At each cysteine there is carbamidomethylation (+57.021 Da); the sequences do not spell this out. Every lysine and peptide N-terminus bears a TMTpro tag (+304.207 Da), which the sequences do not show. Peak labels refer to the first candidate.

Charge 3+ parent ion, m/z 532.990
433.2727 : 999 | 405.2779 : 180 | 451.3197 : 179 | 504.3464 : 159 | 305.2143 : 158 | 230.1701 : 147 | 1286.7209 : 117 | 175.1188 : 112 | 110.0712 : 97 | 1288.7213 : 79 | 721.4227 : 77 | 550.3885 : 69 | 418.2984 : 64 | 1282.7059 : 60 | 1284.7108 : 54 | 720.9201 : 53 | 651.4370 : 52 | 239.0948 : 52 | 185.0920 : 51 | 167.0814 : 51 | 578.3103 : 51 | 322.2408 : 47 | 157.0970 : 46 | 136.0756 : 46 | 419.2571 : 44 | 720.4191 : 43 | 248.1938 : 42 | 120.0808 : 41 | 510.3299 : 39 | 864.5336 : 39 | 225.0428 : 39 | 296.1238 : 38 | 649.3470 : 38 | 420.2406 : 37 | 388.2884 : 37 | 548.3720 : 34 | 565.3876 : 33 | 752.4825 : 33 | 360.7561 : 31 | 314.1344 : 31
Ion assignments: 175.1188 = y1+ | 360.7561 = y3++ | 510.3299 = y6++ | 578.3103 = b3+ | 649.3470 = b4+ | 305.2143 = intact tag
Top hit: ASDALDKIR
Est. probability: 60%
Also possible: none
Observed mass: 1595.948 Da

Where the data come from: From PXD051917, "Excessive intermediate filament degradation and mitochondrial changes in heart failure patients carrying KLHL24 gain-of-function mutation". Source organism: Homo sapiens. Protease: trypsin. Mass spectrometer: Orbitrap Exploris 480. Fragmentation method: HCD.